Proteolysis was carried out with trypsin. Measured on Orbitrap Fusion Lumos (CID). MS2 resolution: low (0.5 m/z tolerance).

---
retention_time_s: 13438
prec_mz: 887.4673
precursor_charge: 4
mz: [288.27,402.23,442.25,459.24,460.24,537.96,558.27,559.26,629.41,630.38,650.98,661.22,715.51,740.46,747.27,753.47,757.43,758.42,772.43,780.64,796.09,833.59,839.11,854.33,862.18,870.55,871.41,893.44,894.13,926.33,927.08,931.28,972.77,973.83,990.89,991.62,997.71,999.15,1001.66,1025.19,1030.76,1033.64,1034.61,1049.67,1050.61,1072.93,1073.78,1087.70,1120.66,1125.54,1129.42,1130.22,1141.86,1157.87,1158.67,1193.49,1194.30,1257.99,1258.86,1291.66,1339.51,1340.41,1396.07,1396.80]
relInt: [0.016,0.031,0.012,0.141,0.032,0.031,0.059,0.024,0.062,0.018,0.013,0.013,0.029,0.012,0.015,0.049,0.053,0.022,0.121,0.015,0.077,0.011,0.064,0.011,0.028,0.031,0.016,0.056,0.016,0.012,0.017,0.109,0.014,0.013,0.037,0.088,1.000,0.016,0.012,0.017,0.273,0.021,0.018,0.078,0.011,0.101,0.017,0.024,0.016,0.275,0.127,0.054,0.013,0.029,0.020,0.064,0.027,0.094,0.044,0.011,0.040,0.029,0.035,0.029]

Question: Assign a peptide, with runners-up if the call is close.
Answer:
1. [+229.1629]-C[+57.0215]LTK[+229.1629]LPEGTTYEEYLGAEYLQAVGNIR (very strong, 99%)

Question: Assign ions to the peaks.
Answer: 402.23: y3, 459.24: y4, 460.24: y4 M+1, 537.96: b5²⁺, 558.27: y5, 559.26: y5 M+1, 629.41: y6, 630.38: y6 M+1, 757.43: y7, 758.42: y7 M+1, 862.18: b11²⁺, 870.55: y8, 871.41: y8 M+1, 990.89: b13²⁺, 1033.64: y9, 1072.93: b14²⁺, 1129.42: b15²⁺, 1157.87: b16²⁺, 1257.99: b18²⁺

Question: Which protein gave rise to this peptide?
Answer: Serotransferrin (Tf, P12346), residues 656 to 682; the same sequence is also encoded elsewhere (other genes: 1).

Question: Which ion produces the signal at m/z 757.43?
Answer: Assignment for m/z 757.43: y7, i.e. the last 7 residues (QAVGNIR), charge 1+.

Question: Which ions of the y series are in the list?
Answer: y3, y4, y5, y6, y7, y8 and y9.

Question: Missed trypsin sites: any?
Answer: After K4; 1 in total.